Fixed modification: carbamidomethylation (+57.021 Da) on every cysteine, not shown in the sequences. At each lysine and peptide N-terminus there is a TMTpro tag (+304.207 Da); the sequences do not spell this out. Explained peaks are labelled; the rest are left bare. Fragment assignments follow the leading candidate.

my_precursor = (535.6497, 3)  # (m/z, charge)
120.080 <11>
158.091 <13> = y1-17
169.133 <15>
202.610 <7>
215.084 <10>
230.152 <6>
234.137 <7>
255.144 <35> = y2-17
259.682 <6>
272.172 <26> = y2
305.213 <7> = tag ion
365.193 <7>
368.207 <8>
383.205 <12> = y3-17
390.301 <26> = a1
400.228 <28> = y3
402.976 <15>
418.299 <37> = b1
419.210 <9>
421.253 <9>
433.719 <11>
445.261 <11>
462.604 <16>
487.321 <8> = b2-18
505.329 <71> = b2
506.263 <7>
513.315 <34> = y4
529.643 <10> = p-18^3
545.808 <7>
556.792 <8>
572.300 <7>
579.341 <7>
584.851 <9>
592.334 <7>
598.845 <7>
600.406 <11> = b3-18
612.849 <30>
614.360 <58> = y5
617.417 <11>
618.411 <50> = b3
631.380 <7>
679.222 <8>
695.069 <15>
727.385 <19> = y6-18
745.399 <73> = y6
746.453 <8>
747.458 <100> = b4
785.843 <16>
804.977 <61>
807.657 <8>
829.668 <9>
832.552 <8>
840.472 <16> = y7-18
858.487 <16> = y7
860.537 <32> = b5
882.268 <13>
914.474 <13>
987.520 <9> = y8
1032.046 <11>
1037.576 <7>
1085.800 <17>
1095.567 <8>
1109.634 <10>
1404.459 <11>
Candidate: ISLEIMTLQPR, secure, 99%
Calculated monoisotopic mass: 1603.9292 Da
Precursor error: -1.2 ppm
Intensity explained: 59%
Cleavages seen: 9 of 10
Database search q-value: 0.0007
Source protein: Flotillin-2 (FLOT2, Q14254)
Protein positions: 45-55
Taxon: Homo sapiens
Precursor neutral mass: 1603.927 Da

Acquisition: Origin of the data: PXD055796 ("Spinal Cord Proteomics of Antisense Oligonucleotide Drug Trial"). Species: Homo sapiens. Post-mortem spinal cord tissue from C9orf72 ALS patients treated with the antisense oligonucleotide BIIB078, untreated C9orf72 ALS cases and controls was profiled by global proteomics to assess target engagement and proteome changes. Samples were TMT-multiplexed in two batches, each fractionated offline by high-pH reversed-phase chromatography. Experimental condition: run type: fraction series; material: spinal cord tissue; extract: high-pH reversed-phase peptide fraction; fraction: 23. Protein cleavage by trypsin. Fragment spectra were generated by HCD and measured on Orbitrap Astral.